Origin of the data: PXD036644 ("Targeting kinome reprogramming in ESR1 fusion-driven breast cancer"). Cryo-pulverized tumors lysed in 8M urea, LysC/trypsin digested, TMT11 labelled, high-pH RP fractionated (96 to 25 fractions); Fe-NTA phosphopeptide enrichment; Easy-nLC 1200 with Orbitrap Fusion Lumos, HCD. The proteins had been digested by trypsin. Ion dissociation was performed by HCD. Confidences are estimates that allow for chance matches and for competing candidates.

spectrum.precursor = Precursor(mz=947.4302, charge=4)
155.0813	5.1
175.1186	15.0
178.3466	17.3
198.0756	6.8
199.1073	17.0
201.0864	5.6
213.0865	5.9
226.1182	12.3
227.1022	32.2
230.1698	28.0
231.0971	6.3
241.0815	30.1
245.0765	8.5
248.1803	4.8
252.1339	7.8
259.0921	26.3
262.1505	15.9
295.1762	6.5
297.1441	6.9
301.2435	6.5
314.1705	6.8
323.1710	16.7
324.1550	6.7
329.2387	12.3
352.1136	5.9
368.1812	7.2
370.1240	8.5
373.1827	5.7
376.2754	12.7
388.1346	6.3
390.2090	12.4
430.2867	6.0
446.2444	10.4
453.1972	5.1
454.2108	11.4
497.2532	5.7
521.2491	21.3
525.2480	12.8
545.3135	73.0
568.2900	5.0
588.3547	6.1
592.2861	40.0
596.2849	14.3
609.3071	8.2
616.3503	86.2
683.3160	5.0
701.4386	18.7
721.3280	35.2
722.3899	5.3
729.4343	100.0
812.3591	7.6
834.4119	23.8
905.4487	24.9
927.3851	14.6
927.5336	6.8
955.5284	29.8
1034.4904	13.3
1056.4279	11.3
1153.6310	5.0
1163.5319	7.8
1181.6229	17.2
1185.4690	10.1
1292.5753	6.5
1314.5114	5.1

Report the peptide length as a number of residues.
Peptide length = 33 residues.

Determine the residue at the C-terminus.
Arginine, i.e. R.

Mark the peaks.
b5+ at 729.4343; b4+ at 616.3503; b3+ at 545.3135; y5+ at 592.2861; y6+ at 721.3280; internal PE at 227.1022; internal EE-H2O at 241.0815; b7+ at 955.5284; cleaved tag at 230.1698; internal EE at 259.0921; y8+ at 905.4487; y7+ at 834.4119; y4+ at 521.2491; a5+ at 701.4386; b9+ at 1181.6229; internal PE-CO at 199.1073; internal PPGA at 323.1710; y2+ at 262.1505; y1+ at 175.1186; y9+ at 1034.4904; internal PPGAMA at 525.2480; y3+ at 390.2090; internal PGA at 226.1182; b1+ at 329.2387; internal PPGAM at 454.2108; internal ED at 245.0765; internal EEE-H2O at 370.1240; internal PPG at 252.1339; y10+ at 1163.5319; internal EAL at 314.1705; a7+ at 927.5336; internal PEP at 324.1550; y11+ at 1292.5753; a1+ at 301.2435; internal EEE at 388.1346; internal EE-CO at 231.0971; a4+ at 588.3547; b2+ at 430.2867; y3-NH3+ at 373.1827; internal EA at 201.0864; internal PG at 155.0813; internal PEPE at 453.1972; a9+ at 1153.6310

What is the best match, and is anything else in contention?
(+229.16)-VTDALPEPEPPGAMAASEDEEEEEEALEAMQSR
Estimated probability: 99%
Other contenders: -

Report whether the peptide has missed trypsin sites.
Missed cleavages: none.

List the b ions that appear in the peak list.
b1, b2, b3, b4, b5, b7 and b9.